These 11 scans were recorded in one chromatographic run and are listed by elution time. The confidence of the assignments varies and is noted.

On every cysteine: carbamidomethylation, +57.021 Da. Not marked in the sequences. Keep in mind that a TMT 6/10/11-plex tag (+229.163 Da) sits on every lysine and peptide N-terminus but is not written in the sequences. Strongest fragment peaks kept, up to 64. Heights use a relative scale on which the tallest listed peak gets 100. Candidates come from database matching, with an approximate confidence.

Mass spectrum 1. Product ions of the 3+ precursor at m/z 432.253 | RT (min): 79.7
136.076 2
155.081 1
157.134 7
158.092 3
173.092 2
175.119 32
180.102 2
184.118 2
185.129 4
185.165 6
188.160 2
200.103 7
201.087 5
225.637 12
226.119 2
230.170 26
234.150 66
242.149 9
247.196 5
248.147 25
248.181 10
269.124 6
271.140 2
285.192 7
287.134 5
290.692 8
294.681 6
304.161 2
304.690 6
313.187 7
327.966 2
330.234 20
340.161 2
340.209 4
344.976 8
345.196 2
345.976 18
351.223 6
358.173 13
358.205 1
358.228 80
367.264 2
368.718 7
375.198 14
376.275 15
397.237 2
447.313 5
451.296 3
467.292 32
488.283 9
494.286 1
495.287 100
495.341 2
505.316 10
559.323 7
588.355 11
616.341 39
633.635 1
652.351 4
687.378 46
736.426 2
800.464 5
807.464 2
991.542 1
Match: QHLAGAIAER
ID confidence: almost certain
Modifications: only the fixed ones
Measured neutral mass: 1293.737 Da
Cleavage: one end was not made by the enzyme
Annotated peaks: 175.119: y(1); 304.161: y(2); 375.198: y(3); 488.283: y(4); 559.323: y(5); 616.341: y(6); 687.378: y(7); 800.464: y(8); 358.228: b(1); 495.287: b(2); 248.147: b(2)++; 304.690: b(3)++; 340.209: b(4)++; 736.426: b(5); 368.718: b(5)++; 807.464: b(6); 158.092: y(1)-NH3; 287.134: y(2)-NH3; 358.173: y(3)-NH3; 330.234: a(1); 467.292: a(2); 157.134: int LA-CO; 173.092: int AE-CO; 185.129: int LA; 200.103: int AGA; 201.087: int AE; 242.149: int LAG; 313.187: int LAGA; 230.170: cleaved tag

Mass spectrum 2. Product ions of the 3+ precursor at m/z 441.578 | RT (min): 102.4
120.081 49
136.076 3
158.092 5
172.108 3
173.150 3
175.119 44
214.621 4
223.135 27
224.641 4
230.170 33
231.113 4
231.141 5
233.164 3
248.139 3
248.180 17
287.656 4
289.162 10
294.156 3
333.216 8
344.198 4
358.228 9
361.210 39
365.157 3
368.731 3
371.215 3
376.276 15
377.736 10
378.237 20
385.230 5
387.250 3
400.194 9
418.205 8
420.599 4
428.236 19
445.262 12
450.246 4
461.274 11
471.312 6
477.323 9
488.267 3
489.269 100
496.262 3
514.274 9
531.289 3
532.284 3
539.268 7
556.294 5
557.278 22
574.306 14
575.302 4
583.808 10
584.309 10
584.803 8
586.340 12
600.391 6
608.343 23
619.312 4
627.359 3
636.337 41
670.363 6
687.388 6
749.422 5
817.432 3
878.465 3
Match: MQFIEGGRR
ID confidence: almost certain
Modifications: only the fixed ones
Measured neutral mass: 1321.712 Da
Cleavage: one end was not made by the enzyme
Annotated peaks: 175.119: y(1); 445.262: y(4); 223.135: y(4)++; 574.306: y(5); 287.656: y(5)++; 687.388: y(6); 344.198: y(6)++; 361.210: b(1); 489.269: b(2); 636.337: b(3); 749.422: b(4); 878.465: b(5); 158.092: y(1)-NH3; 371.215: y(3)-NH3; 428.236: y(4)-NH3; 214.621: y(4)-NH3++; 556.294: y(5)-H2O; 557.278: y(5)-NH3; 670.363: y(6)-NH3; 817.432: y(7)-NH3; 619.312: b(3)-NH3; 333.216: a(1); 461.274: a(2); 608.343: a(3); 400.194: int EGGR; 120.081: imm F; 230.170: cleaved tag

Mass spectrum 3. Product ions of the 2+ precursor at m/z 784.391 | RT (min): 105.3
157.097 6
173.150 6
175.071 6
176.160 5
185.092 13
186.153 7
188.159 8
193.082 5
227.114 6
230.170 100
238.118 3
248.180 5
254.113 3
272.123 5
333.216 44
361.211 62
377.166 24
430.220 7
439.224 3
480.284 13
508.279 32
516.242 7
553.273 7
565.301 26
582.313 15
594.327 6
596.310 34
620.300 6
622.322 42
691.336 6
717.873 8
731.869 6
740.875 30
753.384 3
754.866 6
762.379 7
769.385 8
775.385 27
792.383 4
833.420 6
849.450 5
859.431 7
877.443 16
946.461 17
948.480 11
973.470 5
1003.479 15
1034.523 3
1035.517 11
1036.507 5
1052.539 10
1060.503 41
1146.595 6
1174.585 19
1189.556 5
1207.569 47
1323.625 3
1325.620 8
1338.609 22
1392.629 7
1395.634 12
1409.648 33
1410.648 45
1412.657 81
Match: MFGGPGTASRPSSS
ID confidence: almost certain
Modifications: only the fixed ones
Measured neutral mass: 1566.767 Da
Cleavage: one end was not made by the enzyme
Annotated peaks: 193.082: y(2); 377.166: y(4); 620.300: y(6); 691.336: y(7); 792.383: y(8); 946.461: y(10); 1003.479: y(11); 1060.503: y(12); 1207.569: y(13); 361.211: b(1); 508.279: b(2); 565.301: b(3); 622.322: b(4); 877.443: b(7); 948.480: b(8); 1035.517: b(9); 596.310: b(10)++; 731.869: b(13)++; 175.071: y(2)-H2O; 516.242: y(5)-NH3; 1189.556: y(13)-H2O; 859.431: b(7)-H2O; 1174.585: b(10)-NH3; 333.216: a(1); 480.284: a(2); 594.327: a(4); 849.450: a(7); 775.385: parent-H2O++; 157.097: int PS-CO; 185.092: int PS; 254.113: int PSS-H2O; 272.123: int PSS; 230.170: cleaved tag

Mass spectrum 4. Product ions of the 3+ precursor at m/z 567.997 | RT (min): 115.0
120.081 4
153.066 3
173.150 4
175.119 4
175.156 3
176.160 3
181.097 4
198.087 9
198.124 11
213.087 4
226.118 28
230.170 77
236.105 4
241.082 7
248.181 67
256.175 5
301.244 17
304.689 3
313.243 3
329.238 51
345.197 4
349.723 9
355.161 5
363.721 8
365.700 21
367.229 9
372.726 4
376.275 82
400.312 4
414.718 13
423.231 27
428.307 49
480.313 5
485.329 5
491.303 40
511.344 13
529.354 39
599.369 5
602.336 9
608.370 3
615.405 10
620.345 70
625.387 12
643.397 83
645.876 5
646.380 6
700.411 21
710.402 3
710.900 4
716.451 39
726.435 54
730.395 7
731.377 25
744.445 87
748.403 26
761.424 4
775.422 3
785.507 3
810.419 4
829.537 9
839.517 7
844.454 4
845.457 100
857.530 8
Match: VVTNTIPQEDK
ID confidence: almost certain
Modifications: only the fixed ones
Measured neutral mass: 1700.969 Da
Cleavage: one end was not made by the enzyme
Annotated peaks: 376.275: y(1); 491.303: y(2); 620.345: y(3); 748.403: y(4); 845.457: y(5); 423.231: y(5)++; 329.238: b(1); 428.307: b(2); 529.354: b(3); 643.397: b(4); 744.445: b(5); 857.530: b(6); 602.336: y(3)-H2O; 730.395: y(4)-H2O; 731.377: y(4)-NH3; 365.700: y(4)-H2O++; 414.718: y(5)-NH3++; 511.344: b(3)-H2O; 625.387: b(4)-H2O; 726.435: b(5)-H2O; 839.517: b(6)-H2O; 301.244: a(1); 400.312: a(2); 615.405: a(4); 716.451: a(5); 829.537: a(6); 198.124: int PQ-CO; 226.118: int PQ; 355.161: int PQE; 230.170: cleaved tag

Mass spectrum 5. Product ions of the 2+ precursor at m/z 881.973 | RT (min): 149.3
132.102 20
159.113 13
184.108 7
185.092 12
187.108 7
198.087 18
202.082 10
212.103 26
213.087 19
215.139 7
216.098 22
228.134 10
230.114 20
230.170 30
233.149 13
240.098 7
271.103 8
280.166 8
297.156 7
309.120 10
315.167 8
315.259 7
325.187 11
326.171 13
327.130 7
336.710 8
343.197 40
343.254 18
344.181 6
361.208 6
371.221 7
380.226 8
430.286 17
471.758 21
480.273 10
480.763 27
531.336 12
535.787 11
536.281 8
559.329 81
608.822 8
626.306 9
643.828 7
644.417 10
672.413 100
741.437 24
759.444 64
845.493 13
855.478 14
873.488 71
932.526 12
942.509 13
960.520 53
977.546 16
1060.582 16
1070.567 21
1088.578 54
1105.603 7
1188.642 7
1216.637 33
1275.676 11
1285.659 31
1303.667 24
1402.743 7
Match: LSELSNSQQSVQTL
ID confidence: almost certain
Modifications: only the fixed ones
Measured neutral mass: 1761.931 Da
Cleavage: one end was not made by the enzyme
Annotated peaks: 132.102: y(1); 233.149: y(2); 361.208: y(3); 343.254: b(1); 430.286: b(2); 559.329: b(3); 672.413: b(4); 759.444: b(5); 873.488: b(6); 960.520: b(7); 1088.578: b(8); 1216.637: b(9); 1303.667: b(10); 1402.743: b(11); 215.139: y(2)-H2O; 343.197: y(3)-H2O; 344.181: y(3)-NH3; 741.437: b(5)-H2O; 855.478: b(6)-H2O; 942.509: b(7)-H2O; 1070.567: b(8)-H2O; 1285.659: b(10)-H2O; 315.259: a(1); 531.336: a(3); 644.417: a(4); 845.493: a(6); 932.526: a(7); 1060.582: a(8); 1188.642: a(9); 1275.676: a(10); 159.113: int SV-CO; 187.108: int SV; 198.087: int SQ-H2O; 202.082: int SN; 212.103: int QT-H2O; 216.098: int SQ; 228.134: int VQ; 230.114: int QT; 297.156: int LSN-H2O; 315.167: int LSN; 230.170: cleaved tag

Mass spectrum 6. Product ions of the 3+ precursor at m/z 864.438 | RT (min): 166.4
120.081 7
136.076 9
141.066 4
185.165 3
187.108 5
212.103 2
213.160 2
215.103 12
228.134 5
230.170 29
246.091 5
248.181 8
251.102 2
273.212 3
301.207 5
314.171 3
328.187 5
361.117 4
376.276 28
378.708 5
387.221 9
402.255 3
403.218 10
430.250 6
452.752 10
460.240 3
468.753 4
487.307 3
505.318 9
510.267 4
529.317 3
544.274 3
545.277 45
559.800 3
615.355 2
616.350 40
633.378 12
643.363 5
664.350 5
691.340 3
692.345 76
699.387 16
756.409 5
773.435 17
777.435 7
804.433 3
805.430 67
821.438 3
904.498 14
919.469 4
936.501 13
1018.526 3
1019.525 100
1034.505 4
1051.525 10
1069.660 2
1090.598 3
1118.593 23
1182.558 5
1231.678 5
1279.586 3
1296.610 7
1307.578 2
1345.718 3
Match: AEDFIVDVINM[+15.9949]DYGMQEK
ID confidence: highly likely
Modifications: oxidation on M11
Measured neutral mass: 2590.292 Da
Annotated peaks: 376.276: y(1); 505.318: y(2); 633.378: y(3); 821.438: y(5); 301.207: b(1); 430.250: b(2); 545.277: b(3); 692.345: b(4); 805.430: b(5); 904.498: b(6); 1019.525: b(7); 1118.593: b(8); 1231.678: b(9); 1345.718: b(10); 487.307: y(2)-H2O; 616.350: y(3)-NH3; 1296.610: y(9)-CH4SO; 273.212: a(1); 402.255: a(2); 664.350: a(4); 777.435: a(5); 1090.598: a(8); 185.165: int IV-CO; 187.108: int VD-CO; 213.160: int IV; 215.103: int VD; 228.134: int IN; 314.171: int VDV; 328.187: int IVD; 120.081: imm F; 136.076: imm Y; 230.170: cleaved tag

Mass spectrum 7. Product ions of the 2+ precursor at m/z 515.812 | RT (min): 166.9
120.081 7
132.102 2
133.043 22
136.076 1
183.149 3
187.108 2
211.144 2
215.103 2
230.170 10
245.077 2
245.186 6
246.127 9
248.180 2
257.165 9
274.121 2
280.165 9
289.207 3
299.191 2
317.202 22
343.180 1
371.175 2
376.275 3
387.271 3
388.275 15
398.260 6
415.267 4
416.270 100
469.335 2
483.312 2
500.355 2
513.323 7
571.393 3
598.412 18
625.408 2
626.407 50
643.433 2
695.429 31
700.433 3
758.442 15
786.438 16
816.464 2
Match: SVPLCIL
ID confidence: almost certain
Modifications: only the fixed ones
Measured neutral mass: 1029.609 Da
Cleavage: one end was not made by the enzyme
Annotated peaks: 132.102: y(1); 245.186: y(2); 317.202: b(1); 416.270: b(2); 513.323: b(3); 626.407: b(4); 786.438: b(5); 398.260: b(2)-H2O; 289.207: a(1); 388.275: a(2); 598.412: a(4); 758.442: a(5); 183.149: int PL-CO; 211.144: int PL; 246.127: int LC-CO; 274.121: int LC; 371.175: int PLC; 133.043: imm C(cam); 230.170: cleaved tag

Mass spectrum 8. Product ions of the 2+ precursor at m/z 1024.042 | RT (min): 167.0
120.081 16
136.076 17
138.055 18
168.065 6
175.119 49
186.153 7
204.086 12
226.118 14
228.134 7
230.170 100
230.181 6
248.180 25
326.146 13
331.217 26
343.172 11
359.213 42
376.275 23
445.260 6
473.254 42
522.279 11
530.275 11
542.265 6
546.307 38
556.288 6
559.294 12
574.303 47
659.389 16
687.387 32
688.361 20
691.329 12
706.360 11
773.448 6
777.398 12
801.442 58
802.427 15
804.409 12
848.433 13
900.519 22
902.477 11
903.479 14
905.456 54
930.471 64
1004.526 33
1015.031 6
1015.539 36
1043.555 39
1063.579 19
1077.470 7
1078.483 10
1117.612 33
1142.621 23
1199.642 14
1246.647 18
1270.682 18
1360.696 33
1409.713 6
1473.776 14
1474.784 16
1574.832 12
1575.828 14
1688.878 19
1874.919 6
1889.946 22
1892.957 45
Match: ENTLNQ[+0.9840]LVGAAFGAAGQR
ID confidence: highly likely
Modifications: deamidation on Q6
Measured neutral mass: 2046.069 Da
Annotated peaks: 175.119: y(1); 559.294: y(6); 706.360: y(7); 777.398: y(8); 848.433: y(9); 905.456: y(10); 1004.526: y(11); 1117.612: y(12); 1246.647: y(13); 1360.696: y(14); 1473.776: y(15); 1574.832: y(16); 1688.878: y(17); 359.213: b(1); 473.254: b(2); 574.303: b(3); 687.387: b(4); 930.471: b(6); 1043.555: b(7); 1142.621: b(8); 1199.642: b(9); 1270.682: b(10); 343.172: y(3)-NH3; 542.265: y(6)-NH3; 556.288: b(3)-H2O; 331.217: a(1); 445.260: a(2); 546.307: a(3); 659.389: a(4); 902.477: a(6); 1015.031: parent-H2O++; 228.134: int LN; 120.081: imm F; 230.170: cleaved tag; 1474.784: y(15) iso1; 1575.828: y(16) iso1

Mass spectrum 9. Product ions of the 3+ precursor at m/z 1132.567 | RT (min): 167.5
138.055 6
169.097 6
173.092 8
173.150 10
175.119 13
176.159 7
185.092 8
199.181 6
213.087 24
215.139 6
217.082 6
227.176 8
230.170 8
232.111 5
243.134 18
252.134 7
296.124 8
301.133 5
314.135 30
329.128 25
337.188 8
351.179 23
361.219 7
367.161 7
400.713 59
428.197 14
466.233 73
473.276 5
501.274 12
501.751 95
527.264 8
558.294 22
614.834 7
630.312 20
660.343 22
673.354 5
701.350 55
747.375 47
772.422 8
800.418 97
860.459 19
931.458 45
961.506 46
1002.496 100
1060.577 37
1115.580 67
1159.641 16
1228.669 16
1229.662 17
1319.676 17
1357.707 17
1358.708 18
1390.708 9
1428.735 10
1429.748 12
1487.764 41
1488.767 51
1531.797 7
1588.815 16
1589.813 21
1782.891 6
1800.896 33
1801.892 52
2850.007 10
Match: MGMEAVM[+15.9949]ALLEATPDTPACVVTLSGNQSVR isolated at M+2
ID confidence: about even
Other candidates: MGM[+15.9949]EAVMALLEATPDTPACVVTLSGNQSVR isolated at M+2 (less likely); M[+15.9949]GMEAVMALLEATPDTPACVVTLSGNQSVR isolated at M+2 (less likely)
Measured neutral mass: 3394.679 Da (M+2 peak)
Annotated peaks (first sequence): 175.119: y(1); 361.219: y(3); 660.343: y(6); 747.375: y(7); 860.459: y(8); 961.506: y(9); 1060.577: y(10); 1159.641: y(11); 1319.676: y(12); 1390.708: y(13); 1487.764: y(14); 1588.815: y(15); 1800.896: y(17); 1782.891: y(17)-H2O; 931.458: b(7)-CH4SO; 1002.496: b(8)-CH4SO; 1115.580: b(9)-CH4SO; 1228.669: b(10)-CH4SO; 1357.707: b(11)-CH4SO; 1428.735: b(12)-CH4SO; 296.124: int TPD-H2O; 314.135: int TPD; 329.128: int PAC; 428.197: int PACV; 527.264: int PACVV; 230.170: cleaved tag; 1358.708: b(11)-CH4SO iso1; 1429.748: b(12)-CH4SO iso1; 1488.767: y(14) iso1; 1589.813: y(15) iso1; 1801.892: y(17) iso1

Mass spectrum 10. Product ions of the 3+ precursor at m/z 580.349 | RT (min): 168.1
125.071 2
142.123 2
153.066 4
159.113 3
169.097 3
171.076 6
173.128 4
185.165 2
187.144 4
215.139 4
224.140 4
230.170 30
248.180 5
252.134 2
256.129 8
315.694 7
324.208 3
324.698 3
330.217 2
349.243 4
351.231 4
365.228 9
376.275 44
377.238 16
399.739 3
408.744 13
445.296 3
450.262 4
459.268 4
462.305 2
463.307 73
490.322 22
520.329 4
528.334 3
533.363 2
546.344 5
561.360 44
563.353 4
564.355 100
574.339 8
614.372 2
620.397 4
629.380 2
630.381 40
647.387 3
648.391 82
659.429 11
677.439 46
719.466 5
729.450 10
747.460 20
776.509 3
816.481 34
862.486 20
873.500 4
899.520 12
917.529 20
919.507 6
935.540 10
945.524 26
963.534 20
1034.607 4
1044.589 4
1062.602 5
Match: FLASVS[+27.9949]TVLTSK
ID confidence: more likely than not
Other candidates: FLASVST[+27.9949]VLTSK (less likely)
Measured neutral mass: 1738.025 Da
Annotated peaks (first sequence): 376.275: y(1); 463.307: y(2); 564.355: y(3); 677.439: y(4); 776.509: y(5); 377.238: b(1); 490.322: b(2); 561.360: b(3); 648.391: b(4); 747.460: b(5); 862.486: b(6); 963.534: b(7); 1062.602: b(8); 445.296: y(2)-H2O; 546.344: y(3)-H2O; 659.429: y(4)-H2O; 330.217: y(4)-H2O++; 630.381: b(4)-H2O; 729.450: b(5)-H2O; 945.524: b(7)-H2O; 1044.589: b(8)-H2O; 349.243: a(1); 533.363: a(3); 620.397: a(4); 719.466: a(5); 935.540: a(7); 1034.607: a(8); 187.144: int LT-CO; 215.139: int LT; 230.170: cleaved tag

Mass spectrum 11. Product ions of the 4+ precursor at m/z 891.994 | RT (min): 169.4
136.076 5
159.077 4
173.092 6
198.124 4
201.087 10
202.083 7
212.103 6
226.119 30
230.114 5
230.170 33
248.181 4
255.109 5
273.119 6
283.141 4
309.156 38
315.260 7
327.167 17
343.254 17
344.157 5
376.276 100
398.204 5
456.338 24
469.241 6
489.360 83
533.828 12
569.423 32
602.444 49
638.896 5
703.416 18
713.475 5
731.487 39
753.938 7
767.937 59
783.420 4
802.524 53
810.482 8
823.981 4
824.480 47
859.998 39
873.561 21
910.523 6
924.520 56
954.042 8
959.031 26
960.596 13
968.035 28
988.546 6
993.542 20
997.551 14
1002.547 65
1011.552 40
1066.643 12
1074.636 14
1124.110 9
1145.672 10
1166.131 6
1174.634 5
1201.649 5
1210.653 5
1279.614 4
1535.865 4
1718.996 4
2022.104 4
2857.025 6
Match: LLIPERDPLEEIAESSPQTAANSAAELLK isolated at M+1
ID confidence: almost certain
Modifications: only the fixed ones
Measured neutral mass: 3563.947 Da (M+1 peak)
Annotated peaks: 376.276: y(1); 489.360: y(2); 602.444: y(3); 731.487: y(4); 802.524: y(5); 873.561: y(6); 960.596: y(7); 1074.636: y(8); 1145.672: y(9); 343.254: b(1); 456.338: b(2); 569.423: b(3); 1066.643: b(7); 533.828: b(7)++; 638.896: b(9)++; 703.416: b(10)++; 767.937: b(11)++; 824.480: b(12)++; 1718.996: b(13); 859.998: b(13)++; 924.520: b(14)++; 968.035: b(15)++; 2022.104: b(16); 1011.552: b(16)++; 1124.110: b(18)++; 1174.634: b(19)++; 713.475: y(4)-H2O; 959.031: b(15)-H2O++; 1002.547: b(16)-H2O++; 315.260: a(1); 159.077: int SA; 173.092: int TA; 198.124: int PQ-CO; 201.087: int AE; 202.083: int NS; 212.103: int QT-H2O; 226.119: int PQ; 230.114: int QT; 255.109: int ANS-H2O; 273.119: int ANS; 309.156: int PQT-H2O; 327.167: int PQT; 344.157: int AANS; 398.204: int PQTA; 469.241: int PQTAA; 230.170: cleaved tag

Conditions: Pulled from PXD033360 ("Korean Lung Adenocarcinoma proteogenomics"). Material from Homo sapiens was analysed. Recorded for this sample: material: lung tissue; clinical group: never-smoker lung adenocarcinoma without EGFR or ALK alteration; extract: tryptic peptides, high-pH reversed-phase fraction, global proteome; fraction: 10. The sample was digested using trypsin. MS2 spectra: HCD, acquired on Q Exactive.